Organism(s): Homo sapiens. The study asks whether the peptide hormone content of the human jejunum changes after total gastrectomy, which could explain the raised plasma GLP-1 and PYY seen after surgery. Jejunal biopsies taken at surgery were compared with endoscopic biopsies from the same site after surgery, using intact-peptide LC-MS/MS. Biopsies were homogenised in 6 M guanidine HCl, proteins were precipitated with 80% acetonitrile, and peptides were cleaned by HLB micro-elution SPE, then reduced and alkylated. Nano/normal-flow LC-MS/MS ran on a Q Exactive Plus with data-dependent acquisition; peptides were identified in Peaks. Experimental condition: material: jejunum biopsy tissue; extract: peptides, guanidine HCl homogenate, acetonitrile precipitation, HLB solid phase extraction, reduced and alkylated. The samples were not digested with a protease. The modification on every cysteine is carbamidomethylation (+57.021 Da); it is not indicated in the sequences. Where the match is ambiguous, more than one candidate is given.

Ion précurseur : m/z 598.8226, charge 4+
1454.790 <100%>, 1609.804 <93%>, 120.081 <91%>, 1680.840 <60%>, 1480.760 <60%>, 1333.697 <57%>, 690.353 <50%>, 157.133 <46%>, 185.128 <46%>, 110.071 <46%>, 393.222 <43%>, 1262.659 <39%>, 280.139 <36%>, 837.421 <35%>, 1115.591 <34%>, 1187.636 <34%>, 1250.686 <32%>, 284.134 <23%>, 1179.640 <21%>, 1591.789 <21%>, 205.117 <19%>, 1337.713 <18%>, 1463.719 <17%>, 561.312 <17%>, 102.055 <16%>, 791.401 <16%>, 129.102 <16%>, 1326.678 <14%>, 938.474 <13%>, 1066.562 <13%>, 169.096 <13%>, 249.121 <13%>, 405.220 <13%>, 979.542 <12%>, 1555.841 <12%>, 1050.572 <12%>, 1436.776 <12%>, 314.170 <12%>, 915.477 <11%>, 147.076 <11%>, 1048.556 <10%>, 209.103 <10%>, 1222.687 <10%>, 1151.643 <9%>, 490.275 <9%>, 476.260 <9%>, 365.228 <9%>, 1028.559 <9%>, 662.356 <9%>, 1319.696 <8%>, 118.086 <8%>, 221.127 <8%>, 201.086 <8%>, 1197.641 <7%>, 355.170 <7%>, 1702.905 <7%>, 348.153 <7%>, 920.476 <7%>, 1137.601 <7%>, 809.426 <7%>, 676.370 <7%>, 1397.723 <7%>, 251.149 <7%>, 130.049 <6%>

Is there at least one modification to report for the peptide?
None.

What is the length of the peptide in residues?
23 residues.

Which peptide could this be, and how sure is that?
AAHLPAEFTPAVHASLDKFLASV, 99%

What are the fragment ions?
102.055 imm(E), 110.071 imm(H), 118.086 y1, 120.081 imm(F), 205.117 y2, 280.139 b3, 348.153 AEF internal, 365.228 a4, 393.222 b4, 405.220 PAVH internal, 476.260 PAVHA internal, 490.275 b5, 561.312 b6, 662.356 a7, 690.353 b7, 809.426 a8, 837.421 b8, 938.474 b9, 979.542 y9, 1048.556 y20-NH3 2+, 1050.572 y10, 1187.636 y11, 1436.776 y14-H2O, 1454.790 y14, 1555.841 y15, 1702.905 y16

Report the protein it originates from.
Hemoglobin subunit alpha (HBA1, P69905), residues 111 to 133.

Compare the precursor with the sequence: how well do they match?
Since the calculated m/z is 598.8219, the error works out to +1.1 ppm.

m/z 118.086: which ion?
The annotation at m/z 118.086 is y1, which stands for the last residue (V), charge 1+.

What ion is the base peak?
The ion y14 accounts for m/z 1454.790: the last 14 residues (PAVHASLDKFLASV), charge 1+.